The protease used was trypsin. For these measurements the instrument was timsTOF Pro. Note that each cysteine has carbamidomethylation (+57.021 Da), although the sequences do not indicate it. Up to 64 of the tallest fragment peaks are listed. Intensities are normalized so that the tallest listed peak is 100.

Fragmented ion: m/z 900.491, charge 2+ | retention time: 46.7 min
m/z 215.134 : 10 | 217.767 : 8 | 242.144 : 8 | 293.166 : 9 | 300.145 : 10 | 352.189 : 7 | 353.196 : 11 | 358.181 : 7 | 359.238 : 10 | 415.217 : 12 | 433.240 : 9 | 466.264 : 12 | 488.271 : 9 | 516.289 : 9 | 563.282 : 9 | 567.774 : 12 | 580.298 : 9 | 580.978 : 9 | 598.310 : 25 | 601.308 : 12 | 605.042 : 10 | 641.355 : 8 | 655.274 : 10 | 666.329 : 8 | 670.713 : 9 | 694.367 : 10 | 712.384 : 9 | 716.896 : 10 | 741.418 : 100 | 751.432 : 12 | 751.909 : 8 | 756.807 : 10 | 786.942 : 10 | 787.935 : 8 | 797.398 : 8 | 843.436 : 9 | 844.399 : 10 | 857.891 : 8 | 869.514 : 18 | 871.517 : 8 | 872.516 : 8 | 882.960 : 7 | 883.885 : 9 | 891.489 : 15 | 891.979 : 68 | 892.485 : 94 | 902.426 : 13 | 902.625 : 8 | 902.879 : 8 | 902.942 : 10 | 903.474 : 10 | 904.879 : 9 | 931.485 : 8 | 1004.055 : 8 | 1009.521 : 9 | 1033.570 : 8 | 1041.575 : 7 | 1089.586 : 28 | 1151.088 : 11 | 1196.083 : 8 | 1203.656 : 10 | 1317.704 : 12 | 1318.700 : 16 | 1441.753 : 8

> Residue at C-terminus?
Arginine, i.e. R.

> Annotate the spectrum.
y3 = 359.238; y4 = 488.271; y7 = 741.418; y8 = 869.514; y10 = 1089.586; y12 = 1317.704; y14++ = 751.432; y15++ = 786.942; b6 = 598.310; b9 = 931.485; b14 = 1441.753; b4-H2O = 352.189; b5-NH3 = 466.264; b6-H2O = 580.298; b7-NH3 = 694.367; b10-H2O = 1041.575; b14-H2O++ = 712.384; precursor-H2O++ = 891.489; precursor-NH3++ = 891.979; precursor-NH3++ isotope = 892.485; y12 isotope = 1318.700

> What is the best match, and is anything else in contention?
1. QVAALDLGYKPGVEAIR	99%

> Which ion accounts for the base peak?
The m/z 741.418 peak is y7, meaning the last 7 residues (PGVEAIR), charge 1+.

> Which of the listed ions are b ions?
b6, b9 and b14.

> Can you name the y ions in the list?
y3, y4, y7, y8, y10, y12, y14 and y15.

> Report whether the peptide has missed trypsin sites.
Count: 0.